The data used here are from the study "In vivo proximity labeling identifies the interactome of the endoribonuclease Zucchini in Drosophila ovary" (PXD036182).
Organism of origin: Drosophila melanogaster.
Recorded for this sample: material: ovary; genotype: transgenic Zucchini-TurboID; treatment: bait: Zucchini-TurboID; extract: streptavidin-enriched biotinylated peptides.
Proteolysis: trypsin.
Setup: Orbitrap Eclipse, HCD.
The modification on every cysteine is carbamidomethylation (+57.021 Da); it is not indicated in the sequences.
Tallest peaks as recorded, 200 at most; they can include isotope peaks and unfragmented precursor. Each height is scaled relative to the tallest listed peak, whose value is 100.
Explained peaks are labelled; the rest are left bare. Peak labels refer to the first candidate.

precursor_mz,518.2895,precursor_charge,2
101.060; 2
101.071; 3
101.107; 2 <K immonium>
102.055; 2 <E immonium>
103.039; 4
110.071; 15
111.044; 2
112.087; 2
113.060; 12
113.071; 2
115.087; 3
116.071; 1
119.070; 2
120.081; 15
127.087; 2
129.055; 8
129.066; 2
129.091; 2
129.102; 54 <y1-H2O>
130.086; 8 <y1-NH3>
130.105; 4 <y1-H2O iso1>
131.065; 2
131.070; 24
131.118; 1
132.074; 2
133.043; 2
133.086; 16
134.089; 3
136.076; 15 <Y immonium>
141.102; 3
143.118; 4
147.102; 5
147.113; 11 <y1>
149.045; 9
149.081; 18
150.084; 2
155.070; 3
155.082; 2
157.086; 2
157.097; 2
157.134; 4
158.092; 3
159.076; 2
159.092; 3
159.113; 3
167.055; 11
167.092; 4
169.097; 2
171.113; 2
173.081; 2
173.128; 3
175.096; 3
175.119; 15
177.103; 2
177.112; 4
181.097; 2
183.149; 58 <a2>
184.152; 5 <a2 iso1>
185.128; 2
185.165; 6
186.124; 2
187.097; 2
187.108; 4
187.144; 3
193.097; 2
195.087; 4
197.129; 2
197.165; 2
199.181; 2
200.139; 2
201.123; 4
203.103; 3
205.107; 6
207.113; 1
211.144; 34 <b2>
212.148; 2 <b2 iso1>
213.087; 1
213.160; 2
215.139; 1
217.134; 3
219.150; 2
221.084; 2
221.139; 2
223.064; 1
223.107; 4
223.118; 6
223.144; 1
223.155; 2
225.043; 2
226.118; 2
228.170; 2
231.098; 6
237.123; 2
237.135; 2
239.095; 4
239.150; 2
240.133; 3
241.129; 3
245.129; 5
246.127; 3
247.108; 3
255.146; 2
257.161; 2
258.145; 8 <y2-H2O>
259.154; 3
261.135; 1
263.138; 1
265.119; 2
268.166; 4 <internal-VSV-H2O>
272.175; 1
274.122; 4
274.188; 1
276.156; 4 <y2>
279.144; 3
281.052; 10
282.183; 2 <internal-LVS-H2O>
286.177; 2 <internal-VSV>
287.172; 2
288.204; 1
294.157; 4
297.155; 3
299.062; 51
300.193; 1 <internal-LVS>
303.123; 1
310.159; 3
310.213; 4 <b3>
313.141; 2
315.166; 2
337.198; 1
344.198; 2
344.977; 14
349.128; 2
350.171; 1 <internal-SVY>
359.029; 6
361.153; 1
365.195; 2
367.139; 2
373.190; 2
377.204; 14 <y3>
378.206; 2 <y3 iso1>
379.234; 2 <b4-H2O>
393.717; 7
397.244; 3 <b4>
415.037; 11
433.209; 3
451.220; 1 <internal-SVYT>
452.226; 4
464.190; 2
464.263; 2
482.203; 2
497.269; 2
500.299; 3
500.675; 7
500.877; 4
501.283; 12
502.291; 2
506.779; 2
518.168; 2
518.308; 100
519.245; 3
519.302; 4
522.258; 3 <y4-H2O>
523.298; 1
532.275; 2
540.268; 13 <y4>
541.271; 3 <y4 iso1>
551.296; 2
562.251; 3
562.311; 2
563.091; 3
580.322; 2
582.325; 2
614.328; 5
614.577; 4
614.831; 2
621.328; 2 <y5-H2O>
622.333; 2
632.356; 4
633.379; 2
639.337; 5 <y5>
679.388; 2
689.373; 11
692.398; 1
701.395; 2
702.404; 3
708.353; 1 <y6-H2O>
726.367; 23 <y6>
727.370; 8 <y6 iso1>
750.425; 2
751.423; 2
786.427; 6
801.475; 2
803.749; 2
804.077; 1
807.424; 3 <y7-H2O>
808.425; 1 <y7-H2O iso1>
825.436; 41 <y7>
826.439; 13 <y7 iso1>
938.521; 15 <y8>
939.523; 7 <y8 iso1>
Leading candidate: PLVSVYTEK, 99%
PTMs: none | Matched intensity: 35% | Cleavages seen: 8 of 8 | Precursor neutral mass: 1034.564 Da | Residues whose order the peaks leave open: none